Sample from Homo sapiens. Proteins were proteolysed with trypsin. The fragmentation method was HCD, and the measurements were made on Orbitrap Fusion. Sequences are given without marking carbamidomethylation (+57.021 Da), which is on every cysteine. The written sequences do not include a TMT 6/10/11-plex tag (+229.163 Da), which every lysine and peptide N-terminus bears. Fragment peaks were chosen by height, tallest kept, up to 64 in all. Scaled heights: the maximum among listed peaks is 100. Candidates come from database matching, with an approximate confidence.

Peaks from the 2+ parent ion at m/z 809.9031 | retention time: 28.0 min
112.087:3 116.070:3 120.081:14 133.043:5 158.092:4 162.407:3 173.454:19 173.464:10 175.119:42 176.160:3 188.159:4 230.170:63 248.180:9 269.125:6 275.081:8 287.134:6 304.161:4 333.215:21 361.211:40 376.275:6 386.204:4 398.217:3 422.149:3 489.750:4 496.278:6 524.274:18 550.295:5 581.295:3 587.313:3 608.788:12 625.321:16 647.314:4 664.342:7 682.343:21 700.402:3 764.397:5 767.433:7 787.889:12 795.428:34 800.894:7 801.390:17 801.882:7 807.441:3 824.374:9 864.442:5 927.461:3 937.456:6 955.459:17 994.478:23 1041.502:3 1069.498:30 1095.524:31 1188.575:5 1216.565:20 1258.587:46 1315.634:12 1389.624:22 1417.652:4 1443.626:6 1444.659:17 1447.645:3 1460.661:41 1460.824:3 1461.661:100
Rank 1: MYTGLCNFVER
Estimated probability: 99%
Mods: only the fixed ones
Elemental formula: C68[13C]4H112N17[15N]O20S2
Calculated mass: 1617.7846 Da
Bond coverage: 10 of 10
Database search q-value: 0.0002
Observed mass: 1617.792 Da
Fragment ions:
* 230.170 = tag ion
* 1258.587 = y(10)
* 175.119 = y(1)
* 361.211 = b(1)
* 795.428 = b(5)
* 1095.524 = y(9)
* 1069.498 = b(7)
* 994.478 = y(8)
* 682.343 = b(4)
* 333.215 = a(1)
* 1216.565 = b(8)
* 524.274 = b(2)
* 955.459 = b(6)
* 801.390 = parent-NH3 2+
* 625.321 = b(3)
* 120.081 = imm(F)
* 1315.634 = b(9)
* 824.374 = y(6)
* 275.081 = internal CN
* 767.433 = a(5)
* 800.894 = parent-H2O 2+
* 664.342 = y(5)
* 287.134 = y(2)-NH3
* 937.456 = y(7)
* 496.278 = a(2)
* 1188.575 = a(8)
* 550.295 = y(4)
* 133.043 = imm(C(cam))
* 647.314 = y(5)-NH3
* 158.092 = y(1)-NH3
* 304.161 = y(2)
* 386.204 = y(3)-NH3
* 112.087 = imm(R-NH3)
* 422.149 = internal CNF
* 1041.502 = a(7)
* 927.461 = a(6)